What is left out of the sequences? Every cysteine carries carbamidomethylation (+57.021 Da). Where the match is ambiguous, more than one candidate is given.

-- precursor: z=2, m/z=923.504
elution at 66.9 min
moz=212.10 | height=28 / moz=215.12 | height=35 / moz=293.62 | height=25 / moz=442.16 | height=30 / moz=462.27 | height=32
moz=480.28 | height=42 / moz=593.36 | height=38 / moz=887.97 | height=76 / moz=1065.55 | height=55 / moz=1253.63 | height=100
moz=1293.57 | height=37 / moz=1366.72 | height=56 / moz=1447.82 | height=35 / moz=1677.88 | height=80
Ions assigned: none made
Rank 1: none found

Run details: This sample is of Homo sapiens origin. Cleavage enzyme: trypsin. Fragmentation was carried out by HCD, with Q Exactive HF as the instrument.